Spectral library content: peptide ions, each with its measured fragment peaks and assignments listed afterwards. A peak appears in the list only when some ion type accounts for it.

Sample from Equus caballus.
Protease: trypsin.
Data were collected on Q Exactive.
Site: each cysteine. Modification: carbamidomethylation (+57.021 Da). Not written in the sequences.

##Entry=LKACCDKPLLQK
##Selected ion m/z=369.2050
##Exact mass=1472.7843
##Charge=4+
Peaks
mz[101.072]=5 [imm(Q)]
mz[101.108]=3 [imm(K)]
mz[129.103]=100 [y1-18]
mz[130.087]=13 [y1-17]
mz[133.043]=8 [imm(C(cam))]
mz[147.113]=12 [y1]
mz[242.187]=2 [b2]
mz[257.161]=10 [y2-18]
mz[258.145]=17 [y2-17]
mz[275.172]=7 [y2]
mz[299.701]=4 [y5^2+]
mz[324.229]=4 [int. PLL]
mz[360.170]=3 [int. KAC]
mz[388.256]=8 [y3]
mz[392.107]=2 [int. ACC]
mz[404.161]=2 [int. CDK]
mz[436.097]=3 [int. CCD]
mz[452.288]=2 [int. PLLQ]
mz[501.341]=2 [y4]
mz[507.135]=2 [int. ACCD]
mz[581.368]=2 [y5-17]
mz[598.394]=9 [y5]
mz[616.813]=2 [y10^2+]
mz[748.314]=2 [b6]
mz[876.409]=2 [b7]
//
Match confidence: high